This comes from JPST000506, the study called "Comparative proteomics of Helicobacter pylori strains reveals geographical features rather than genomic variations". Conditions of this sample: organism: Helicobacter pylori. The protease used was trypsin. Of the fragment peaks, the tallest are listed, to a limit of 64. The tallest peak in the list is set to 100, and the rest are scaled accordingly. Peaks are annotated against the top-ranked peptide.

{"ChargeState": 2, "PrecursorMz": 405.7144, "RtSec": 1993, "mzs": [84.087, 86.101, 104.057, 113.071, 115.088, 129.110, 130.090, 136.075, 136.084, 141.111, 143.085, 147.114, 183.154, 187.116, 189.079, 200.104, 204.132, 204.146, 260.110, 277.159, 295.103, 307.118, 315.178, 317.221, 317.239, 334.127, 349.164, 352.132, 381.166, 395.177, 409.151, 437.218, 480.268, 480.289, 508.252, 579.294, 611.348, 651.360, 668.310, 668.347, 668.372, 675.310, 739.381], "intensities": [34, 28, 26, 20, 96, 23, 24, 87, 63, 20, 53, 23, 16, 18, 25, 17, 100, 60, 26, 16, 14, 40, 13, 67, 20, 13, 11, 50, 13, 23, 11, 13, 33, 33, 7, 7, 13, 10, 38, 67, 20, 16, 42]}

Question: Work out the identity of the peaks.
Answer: 147.114 (y1) | 204.132 (y2) | 317.221 (y3) | 480.289 (y4) | 668.347 (y6) | 739.381 (y7) | 143.085 (b2) | 200.104 (b3) | 115.088 (a2) | 352.132 (internal GMY) | 136.075 (imm(Y))

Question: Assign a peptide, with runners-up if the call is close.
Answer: AAGMYLGK [near certain]